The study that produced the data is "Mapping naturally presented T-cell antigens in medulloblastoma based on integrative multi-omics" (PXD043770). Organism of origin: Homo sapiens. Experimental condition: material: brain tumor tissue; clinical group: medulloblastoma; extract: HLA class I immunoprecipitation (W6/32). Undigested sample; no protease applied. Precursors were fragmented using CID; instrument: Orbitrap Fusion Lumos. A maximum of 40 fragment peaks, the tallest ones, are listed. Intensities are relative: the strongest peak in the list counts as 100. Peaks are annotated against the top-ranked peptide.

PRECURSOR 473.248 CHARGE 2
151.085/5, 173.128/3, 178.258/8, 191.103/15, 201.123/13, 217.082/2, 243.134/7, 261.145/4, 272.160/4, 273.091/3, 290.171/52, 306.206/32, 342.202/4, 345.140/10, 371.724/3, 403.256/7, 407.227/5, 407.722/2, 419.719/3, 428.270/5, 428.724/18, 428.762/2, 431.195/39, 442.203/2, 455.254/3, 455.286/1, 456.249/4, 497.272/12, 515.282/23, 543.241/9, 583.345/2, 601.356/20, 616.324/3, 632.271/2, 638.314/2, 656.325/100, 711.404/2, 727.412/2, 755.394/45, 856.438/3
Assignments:
| m/z | ion |
|---|---|
| 191.103 | y2 +TA |
| 290.171 | y3 +V |
| 403.256 | y4 +L |
| 601.356 | y6 +PT |
| 217.082 | b2 +SE |
| 345.140 | b3 +Q |
| 543.241 | b5 +PT |
| 656.325 | b6 +L |
| 755.394 | b7 +V |
| 856.438 | b8 +T |
| 272.160 | y3-H2O |
| 583.345 | y6-H2O |
| 711.404 | y7-H2O |
| 638.314 | b6-H2O |
| 173.128 | internal VT-CO |
| 201.123 | internal VT |
Top hit: SEQPTLVTA
ID confidence: high
Molecular formula: C40H68N10O16
Explained intensity: 60%
Backbone bonds with an ion: 6 of 8
Observed mass: 944.481 Da